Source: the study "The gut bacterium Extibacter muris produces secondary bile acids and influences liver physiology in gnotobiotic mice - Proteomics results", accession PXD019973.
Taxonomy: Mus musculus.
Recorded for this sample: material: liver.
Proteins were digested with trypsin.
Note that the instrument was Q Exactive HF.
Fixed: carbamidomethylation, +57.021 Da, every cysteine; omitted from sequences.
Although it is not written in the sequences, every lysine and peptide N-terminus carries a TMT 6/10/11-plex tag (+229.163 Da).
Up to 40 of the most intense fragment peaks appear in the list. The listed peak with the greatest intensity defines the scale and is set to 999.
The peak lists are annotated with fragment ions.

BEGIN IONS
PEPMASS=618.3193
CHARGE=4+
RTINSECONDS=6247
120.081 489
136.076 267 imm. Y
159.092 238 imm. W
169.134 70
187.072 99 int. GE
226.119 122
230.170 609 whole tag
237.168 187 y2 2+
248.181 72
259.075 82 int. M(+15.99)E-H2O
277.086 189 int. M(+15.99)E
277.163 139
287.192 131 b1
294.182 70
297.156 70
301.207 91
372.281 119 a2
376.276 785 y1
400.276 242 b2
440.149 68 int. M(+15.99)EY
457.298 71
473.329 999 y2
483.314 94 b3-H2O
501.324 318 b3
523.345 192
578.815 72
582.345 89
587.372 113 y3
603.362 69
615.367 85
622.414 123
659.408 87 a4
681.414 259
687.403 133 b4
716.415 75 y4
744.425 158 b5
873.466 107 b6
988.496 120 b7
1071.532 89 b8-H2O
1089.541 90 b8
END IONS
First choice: GITWGEDTLM(+15.99)EYLENPK
ID confidence: secure
Modifications: oxidation on M10
Elemental formula: C105[13C]8H174N22[15N]2O35S
Precursor error: -0.9 ppm
Explained intensity: 72%
Bonds covered: 12 of 16
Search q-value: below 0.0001
Protein match: Cytochrome c, somatic (Cycs, P62897)
Location: 57-73
Species: Mus musculus
Observed mass: 2469.248 Da